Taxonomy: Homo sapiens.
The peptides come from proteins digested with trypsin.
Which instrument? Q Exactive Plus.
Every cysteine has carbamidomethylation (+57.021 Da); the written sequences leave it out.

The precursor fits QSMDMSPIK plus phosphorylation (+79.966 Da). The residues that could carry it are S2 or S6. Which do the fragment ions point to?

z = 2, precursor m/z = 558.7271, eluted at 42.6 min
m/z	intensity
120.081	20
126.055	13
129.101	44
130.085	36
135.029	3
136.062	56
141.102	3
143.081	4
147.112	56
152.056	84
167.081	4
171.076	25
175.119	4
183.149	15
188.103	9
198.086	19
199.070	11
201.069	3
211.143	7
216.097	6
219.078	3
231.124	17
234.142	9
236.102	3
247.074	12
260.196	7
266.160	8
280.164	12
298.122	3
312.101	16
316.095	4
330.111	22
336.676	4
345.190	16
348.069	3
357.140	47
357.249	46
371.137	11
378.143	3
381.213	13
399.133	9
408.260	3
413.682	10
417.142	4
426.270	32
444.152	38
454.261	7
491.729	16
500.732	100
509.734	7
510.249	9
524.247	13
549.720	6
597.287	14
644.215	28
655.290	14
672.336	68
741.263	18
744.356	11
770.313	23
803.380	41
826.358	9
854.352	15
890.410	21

Position of the modification: S6. Written out: QSMDMS(ph)PIK. What is seen for y(4) at 524.247, y(5) at 655.290 and y(6) at 770.313 fits S6 and does not fit S2.

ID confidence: 99%
Peak identities: {"129.10": "y(1)-H2O", "130.09": "y(1)-NH3", "147.11": "y(1)", "188.10": "a(2)", "198.09": "b(2)-H2O", "199.07": "b(2)-NH3", "216.10": "b(2)", "260.20": "y(2)", "330.11": "b(3)-NH3", "336.68": "y(6)-H3PO4^2+", "357.25": "y(3)", "378.14": "int(S(ph)PI)", "426.27": "y(4)-H3PO4", "444.15": "b(4)-H2O", "509.73": "prec-H3PO4^2+", "524.25": "y(4)", "549.72": "prec-H2O^2+", "655.29": "y(5)", "672.34": "y(6)-H3PO4", "770.31": "y(6)", "803.38": "y(7)-H3PO4", "890.41": "y(8)-H3PO4"}